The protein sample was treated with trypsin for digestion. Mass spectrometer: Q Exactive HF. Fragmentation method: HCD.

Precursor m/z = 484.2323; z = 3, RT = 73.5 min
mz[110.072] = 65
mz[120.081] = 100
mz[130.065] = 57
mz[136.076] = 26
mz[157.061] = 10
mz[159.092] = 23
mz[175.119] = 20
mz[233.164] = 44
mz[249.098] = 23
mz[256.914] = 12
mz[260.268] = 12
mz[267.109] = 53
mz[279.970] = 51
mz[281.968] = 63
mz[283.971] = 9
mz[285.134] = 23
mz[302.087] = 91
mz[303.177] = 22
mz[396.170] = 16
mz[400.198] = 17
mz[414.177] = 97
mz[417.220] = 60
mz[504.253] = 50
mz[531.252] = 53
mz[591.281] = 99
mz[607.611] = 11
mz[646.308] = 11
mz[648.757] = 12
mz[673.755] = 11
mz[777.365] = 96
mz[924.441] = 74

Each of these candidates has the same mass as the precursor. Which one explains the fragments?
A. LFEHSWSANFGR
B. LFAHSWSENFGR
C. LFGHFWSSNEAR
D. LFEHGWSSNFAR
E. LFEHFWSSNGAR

E, which is LFEHFWSSNGAR.

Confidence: 0.99
Annotation:
y1	175.119
y3	303.177
y4	417.220
y5	504.253
y6	591.281
y7	777.365
y8	924.441
y9^2	531.252
y4-NH3	400.198
a2	233.164
internal EH-H2O	249.098
internal EH	267.109
internal HF	285.134
internal FEH	414.177
immonium H	110.072
immonium F	120.081
immonium W	159.092